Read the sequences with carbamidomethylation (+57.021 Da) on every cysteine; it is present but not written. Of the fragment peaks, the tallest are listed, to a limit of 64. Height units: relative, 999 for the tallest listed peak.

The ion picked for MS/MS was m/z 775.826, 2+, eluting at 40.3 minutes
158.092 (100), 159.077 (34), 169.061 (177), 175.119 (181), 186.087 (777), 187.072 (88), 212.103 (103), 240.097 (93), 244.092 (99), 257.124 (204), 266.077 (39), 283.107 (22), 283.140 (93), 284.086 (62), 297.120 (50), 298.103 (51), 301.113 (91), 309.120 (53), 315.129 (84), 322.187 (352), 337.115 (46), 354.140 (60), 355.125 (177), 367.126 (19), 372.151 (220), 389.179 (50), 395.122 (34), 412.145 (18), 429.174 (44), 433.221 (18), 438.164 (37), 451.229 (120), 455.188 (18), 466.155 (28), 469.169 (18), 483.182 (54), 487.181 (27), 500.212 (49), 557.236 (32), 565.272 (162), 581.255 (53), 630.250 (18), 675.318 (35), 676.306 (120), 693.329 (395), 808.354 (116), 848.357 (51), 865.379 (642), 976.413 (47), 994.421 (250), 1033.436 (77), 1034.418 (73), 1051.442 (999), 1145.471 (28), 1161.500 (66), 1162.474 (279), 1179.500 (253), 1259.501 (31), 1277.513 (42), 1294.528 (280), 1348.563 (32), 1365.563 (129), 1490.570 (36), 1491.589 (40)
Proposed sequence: ANADQGEGDQNEFR (0.99)
Modifications: none
Chemical formula: C61H91N21O27
Calculated monoisotopic mass: 1549.6393 Da
Cleavages seen: 12 of 13
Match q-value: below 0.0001
Protein: Porin D (oprD, P32722)
Residues: 420-433
Order not fixed by the main ion series: A1-N2
Peak identities: [(175.119, "y1 +R"), (322.187, "y2 +F"), (451.229, "y3 +E"), (565.272, "y4 +N"), (693.329, "y5 +Q"), (808.354, "y6 +D"), (865.379, "y7 +G"), (994.421, "y8 +E"), (1051.442, "y9 +G"), (1179.500, "y10 +Q"), (1294.528, "y11 +D"), (1365.563, "y12 +A"), (186.087, "b2 +AN"), (257.124, "b3 +A"), (372.151, "b4 +D"), (500.212, "b5 +Q"), (557.236, "b6 +G"), (433.221, "y3-18"), (675.318, "y5-18"), (676.306, "y5-17"), (848.357, "y7-17"), (976.413, "y8-18"), (1033.436, "y9-18"), (1034.418, "y9-17"), (1161.500, "y10-18"), (1162.474, "y10-17"), (1277.513, "y11-17"), (169.061, "b2-17"), (240.097, "b3-17"), (354.140, "b4-18"), (355.125, "b4-17"), (483.182, "b5-17"), (158.092, "a2"), (159.077, "internal AD-28"), (187.072, "internal AD"), (244.092, "internal DQ"), (301.113, "internal NAD"), (315.129, "internal ADQ"), (429.174, "internal NADQ"), (487.181, "internal DQNE")]

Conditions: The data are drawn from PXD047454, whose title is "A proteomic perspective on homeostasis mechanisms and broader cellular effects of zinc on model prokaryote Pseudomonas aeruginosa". The sample was obtained from Pseudomonas aeruginosa PAO1. The sample: material: cells; medium: M9 minimal medium; time: 16 h (mid-log phase). Peptides were generated by digestion with trypsin. The data come from Q Exactive.